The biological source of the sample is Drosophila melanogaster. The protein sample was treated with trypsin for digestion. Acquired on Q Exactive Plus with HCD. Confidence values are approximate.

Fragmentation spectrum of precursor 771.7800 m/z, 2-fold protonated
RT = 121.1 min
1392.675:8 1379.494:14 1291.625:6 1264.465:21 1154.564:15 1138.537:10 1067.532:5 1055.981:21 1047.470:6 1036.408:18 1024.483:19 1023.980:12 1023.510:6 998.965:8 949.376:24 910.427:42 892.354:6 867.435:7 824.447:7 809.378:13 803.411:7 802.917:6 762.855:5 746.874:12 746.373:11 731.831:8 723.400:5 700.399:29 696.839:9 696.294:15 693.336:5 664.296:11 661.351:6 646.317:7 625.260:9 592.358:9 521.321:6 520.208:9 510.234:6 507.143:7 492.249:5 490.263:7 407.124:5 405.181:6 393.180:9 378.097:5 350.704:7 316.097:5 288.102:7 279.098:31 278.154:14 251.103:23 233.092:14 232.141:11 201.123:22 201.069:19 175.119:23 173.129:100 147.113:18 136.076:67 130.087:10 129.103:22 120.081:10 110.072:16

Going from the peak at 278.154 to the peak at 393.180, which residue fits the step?
That is a gap of 115.026, so it matches aspartate (D) (residue mass 115.027).

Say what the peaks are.
129.10 (y1-H2O); 130.09 (y1-NH3); 136.08 (imm(Y)); 147.11 (y1); 251.10 (a2); 278.15 (y2); 279.10 (b2); 393.18 (y3); 492.25 (y4); 664.30 (y6); 892.35 (y7); 949.38 (y8); 1036.41 (y9); 1264.47 (y10); 1379.49 (y11)

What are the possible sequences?
YDC(nem)SGC(nem)GDVDMK
Confidence in the match: almost certain, 99%

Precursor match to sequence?
theoretical_mz=771.7809; error=-1.2 ppm.

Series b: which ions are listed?
b2.

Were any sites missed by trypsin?
Missed sites: 0.